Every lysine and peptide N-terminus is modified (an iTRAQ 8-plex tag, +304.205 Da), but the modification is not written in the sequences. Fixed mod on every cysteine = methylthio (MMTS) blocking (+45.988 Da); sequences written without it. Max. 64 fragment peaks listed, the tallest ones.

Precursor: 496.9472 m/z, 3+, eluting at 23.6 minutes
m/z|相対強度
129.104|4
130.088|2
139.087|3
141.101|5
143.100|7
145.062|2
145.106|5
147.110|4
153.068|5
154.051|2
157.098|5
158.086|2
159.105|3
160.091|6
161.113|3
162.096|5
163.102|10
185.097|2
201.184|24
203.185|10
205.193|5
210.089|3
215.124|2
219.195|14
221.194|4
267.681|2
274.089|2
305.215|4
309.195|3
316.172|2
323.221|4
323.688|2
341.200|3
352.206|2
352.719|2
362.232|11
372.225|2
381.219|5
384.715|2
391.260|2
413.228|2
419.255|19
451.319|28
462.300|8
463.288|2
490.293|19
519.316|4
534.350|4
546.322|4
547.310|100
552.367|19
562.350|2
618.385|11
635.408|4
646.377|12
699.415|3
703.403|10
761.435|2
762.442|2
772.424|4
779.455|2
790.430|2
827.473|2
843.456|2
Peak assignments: GS internal 145.062 | GV internal 157.098 | y2-H2O²⁺ 267.681 | y3-H2O²⁺ 341.200 | b1 362.232 | y4-H2O²⁺ 384.715 | a2 391.260 | y5-H2O²⁺ 413.228 | b2 419.255 | y1 451.319 | a3 462.300 | b3 490.293 | a4 519.316 | y2-H2O 534.350 | b4 547.310 | y2 552.367 | a5 618.385 | b5 646.377 | y3 699.415 | b6 703.403 | a7 762.442 | b7-H2O 772.424 | y5-CH4SO 779.455 | b7 790.430 | y5 843.456
Match: GGAGVGSM[+15.9949]TK (almost certain)
Chemical formula: C48[13C]14H109N17[15N]2O20S
Error: -2.0 ppm
Cleavages seen: 9 of 9
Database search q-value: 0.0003
Source protein: Small ribosomal subunit protein eS19 (RPS19, P39019)
Location: 68-77
Neutral mass: 1487.820 Da
Order taken from the database: none

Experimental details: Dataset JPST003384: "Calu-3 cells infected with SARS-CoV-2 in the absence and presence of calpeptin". Derived from Homo sapiens. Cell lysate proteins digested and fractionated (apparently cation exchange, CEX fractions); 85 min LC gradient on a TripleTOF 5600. Sample details: strain: Calu-3; material: cells. The enzyme used for digestion was trypsin. Mass spectrometer: TripleTOF 5600.